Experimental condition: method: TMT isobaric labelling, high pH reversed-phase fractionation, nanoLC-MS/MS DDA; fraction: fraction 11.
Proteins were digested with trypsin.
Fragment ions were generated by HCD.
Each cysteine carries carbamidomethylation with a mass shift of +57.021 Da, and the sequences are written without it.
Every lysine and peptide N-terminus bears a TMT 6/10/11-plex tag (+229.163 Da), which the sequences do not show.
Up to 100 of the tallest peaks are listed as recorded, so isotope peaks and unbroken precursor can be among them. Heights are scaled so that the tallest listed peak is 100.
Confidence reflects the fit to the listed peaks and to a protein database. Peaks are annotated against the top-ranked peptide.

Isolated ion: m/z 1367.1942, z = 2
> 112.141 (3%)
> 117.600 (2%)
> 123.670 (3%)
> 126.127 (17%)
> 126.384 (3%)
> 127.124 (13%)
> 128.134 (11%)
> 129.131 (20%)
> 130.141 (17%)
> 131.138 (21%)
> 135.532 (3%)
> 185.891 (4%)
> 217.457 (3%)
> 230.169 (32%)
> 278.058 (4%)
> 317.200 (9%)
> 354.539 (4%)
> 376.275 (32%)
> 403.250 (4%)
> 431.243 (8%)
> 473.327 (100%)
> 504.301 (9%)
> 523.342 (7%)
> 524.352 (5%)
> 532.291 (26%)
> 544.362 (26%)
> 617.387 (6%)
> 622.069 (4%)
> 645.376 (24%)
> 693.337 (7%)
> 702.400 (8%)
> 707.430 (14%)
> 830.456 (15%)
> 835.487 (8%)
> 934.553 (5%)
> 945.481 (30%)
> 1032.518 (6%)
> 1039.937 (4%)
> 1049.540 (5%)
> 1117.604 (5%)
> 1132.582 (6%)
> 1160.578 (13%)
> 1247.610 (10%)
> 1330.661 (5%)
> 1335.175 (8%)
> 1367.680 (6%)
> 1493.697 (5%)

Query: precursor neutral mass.
Result 2732.374 Da; calc: (m/z − 1.00728) × 2.

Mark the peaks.
y1 +K (376.275), y2 +P (473.327), y3 +A (544.362), y4 +Y (707.430), y5 +Q (835.487), y6 +V (934.553), b1 +S (317.200), b2 +N (431.243), b3 +T (532.291), b4 +I (645.376), b5 +G (702.400), b6 +Q (830.456), b7 +D (945.481), b8 +S (1032.518), b9 +Q (1160.578), b10 +S (1247.610), b12-CH4SO (1493.697), a2 (403.250), a3 (504.301), a9 (1132.582), whole tag (230.169), reporter (126.127), reporter (127.124), reporter (128.134), reporter (129.131), reporter (130.141), reporter (131.138)

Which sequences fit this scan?
1. SNTIGQDSQSM(ox)YLEVQYAPK | 99%

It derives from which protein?
Neural cell adhesion molecule 1 (NCAM1, P13591, Homo sapiens), residues 398 to 417 (not unique: other genes encoding it, 1).

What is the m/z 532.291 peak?
The peak at m/z 532.291 comes from b3, that is, the first 3 residues (SNT), charge 1+.

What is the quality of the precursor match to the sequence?
Against the calculated m/z of 1367.1939, the error is +0.2 ppm.

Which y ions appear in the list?
y1, y2, y3, y4, y5 and y6.